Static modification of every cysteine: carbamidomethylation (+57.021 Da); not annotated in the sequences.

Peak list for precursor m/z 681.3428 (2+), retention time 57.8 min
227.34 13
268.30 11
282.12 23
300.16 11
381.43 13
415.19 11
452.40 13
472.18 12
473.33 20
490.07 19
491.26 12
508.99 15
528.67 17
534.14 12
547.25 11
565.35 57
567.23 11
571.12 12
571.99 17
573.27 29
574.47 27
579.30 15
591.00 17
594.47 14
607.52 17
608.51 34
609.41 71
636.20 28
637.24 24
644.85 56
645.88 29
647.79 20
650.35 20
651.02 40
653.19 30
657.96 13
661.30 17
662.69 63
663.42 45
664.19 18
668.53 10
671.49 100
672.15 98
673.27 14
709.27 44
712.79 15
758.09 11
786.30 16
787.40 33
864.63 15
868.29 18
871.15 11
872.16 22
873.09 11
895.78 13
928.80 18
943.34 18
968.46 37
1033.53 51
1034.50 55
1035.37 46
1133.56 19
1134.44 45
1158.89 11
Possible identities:
1. INVYYNEAAGNK(+6) [low, 40%]
2. something unlisted [low, 60%]
Precursor neutral mass: 1360.671 Da
Peak assignments: b4-H2O = 472.18, b4 = 490.07, b5-NH3 = 636.20, b5 = 653.19, precursor-H2O++ = 672.15, y7 = 709.27, a7 = 868.29, y9 = 1035.37, y10 = 1134.44

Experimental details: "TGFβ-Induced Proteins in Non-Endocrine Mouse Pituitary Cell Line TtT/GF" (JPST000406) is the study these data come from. Sample source (organism): Mus musculus. The peptides result from digestion with trypsin. Note that the instrument was LTQ Orbitrap. Fragment m/z values are accurate only to about 0.5.